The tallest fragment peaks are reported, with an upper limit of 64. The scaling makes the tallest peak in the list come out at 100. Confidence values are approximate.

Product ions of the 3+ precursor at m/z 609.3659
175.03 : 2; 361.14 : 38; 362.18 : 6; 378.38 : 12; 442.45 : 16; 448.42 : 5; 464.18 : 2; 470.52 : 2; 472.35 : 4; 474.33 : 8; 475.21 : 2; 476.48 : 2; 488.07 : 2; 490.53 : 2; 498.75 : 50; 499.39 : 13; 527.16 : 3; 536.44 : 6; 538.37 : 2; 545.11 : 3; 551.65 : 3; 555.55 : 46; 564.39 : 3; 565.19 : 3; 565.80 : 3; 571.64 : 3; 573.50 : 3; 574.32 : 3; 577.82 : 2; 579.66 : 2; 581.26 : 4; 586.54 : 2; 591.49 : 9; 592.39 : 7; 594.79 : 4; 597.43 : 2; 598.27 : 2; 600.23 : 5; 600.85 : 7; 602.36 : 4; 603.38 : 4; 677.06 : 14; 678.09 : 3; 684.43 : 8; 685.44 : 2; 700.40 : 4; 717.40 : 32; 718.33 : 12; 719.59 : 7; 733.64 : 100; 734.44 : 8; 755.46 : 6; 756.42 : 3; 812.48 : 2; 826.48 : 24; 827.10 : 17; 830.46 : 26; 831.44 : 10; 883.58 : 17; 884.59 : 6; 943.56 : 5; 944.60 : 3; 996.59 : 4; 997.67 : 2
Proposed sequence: [+229.1629]-VLELAQLLDQIWR (0.99)
PTMs: a TMT 6/10/11-plex tag on the N-terminus
Molecular formula: C82[13C]4H141N20[15N]O22
Calculated monoisotopic mass: 1825.0665 Da
Explained intensity: 76%
Backbone bonds with an ion: 9 of 12
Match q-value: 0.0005
From protein: Cleavage and polyadenylation specificity factor subunit 2 (CPSF2, Q9P2I0)
Residues: 243-255
Organism: Homo sapiens
Precursor neutral mass: 1825.076 Da
Fragment ions:
175.03 : 2 [?]; 361.14 : 38 [y2]; 362.18 : 6 [y2 iso1]; 378.38 : 12 [b5(2+)]; 442.45 : 16 [b6(2+) or b2]; 448.42 : 5 [?]; 464.18 : 2 [?]; 470.52 : 2 [?]; 472.35 : 4 [y7(2+)]; 474.33 : 8 [y3]; 475.21 : 2 [y3 iso1]; 476.48 : 2 [?]; 488.07 : 2 [?]; 490.53 : 2 [?]; 498.75 : 50 [b7(2+)]; 499.39 : 13 [?]; 527.16 : 3 [?]; 536.44 : 6 [y8(2+)]; 538.37 : 2 [?]; 545.11 : 3 [?]; 551.65 : 3 [?]; 555.55 : 46 [b8(2+)]; 564.39 : 3 [?]; 565.19 : 3 [?]; 565.80 : 3 [?]; 571.64 : 3 [?]; 573.50 : 3 [?]; 574.32 : 3 [?]; 577.82 : 2 [?]; 579.66 : 2 [?]; 581.26 : 4 [?]; 586.54 : 2 [?]; 591.49 : 9 [?]; 592.39 : 7 [?]; 594.79 : 4 [?]; 597.43 : 2 [?]; 598.27 : 2 [?]; 600.23 : 5 [?]; 600.85 : 7 [?]; 602.36 : 4 [y4]; 603.38 : 4 [?]; 677.06 : 14 [b10(2+)]; 678.09 : 3 [?]; 684.43 : 8 [b4]; 685.44 : 2 [b4 iso1]; 700.40 : 4 [y5-NH3]; 717.40 : 32 [y5]; 718.33 : 12 [y5 iso1]; 719.59 : 7 [?]; 733.64 : 100 [b11(2+)]; 734.44 : 8 [?]; 755.46 : 6 [b5]; 756.42 : 3 [b5 iso1]; 812.48 : 2 [y6-H2O]; 826.48 : 24 [b12(2+)]; 827.10 : 17 [?]; 830.46 : 26 [y6]; 831.44 : 10 [y6 iso1]; 883.58 : 17 [b6]; 884.59 : 6 [b6 iso1]; 943.56 : 5 [y7]; 944.60 : 3 [y7 iso1]; 996.59 : 4 [b7]; 997.67 : 2 [b7 iso1]

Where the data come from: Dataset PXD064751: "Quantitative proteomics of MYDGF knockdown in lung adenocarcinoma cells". The biological source of the sample is Homo sapiens. The peptides result from digestion with trypsin. Spectra were acquired by CID fragmentation; the instrument was Orbitrap Fusion Lumos. Fragment masses are of low resolution, good to about 0.5 m/z.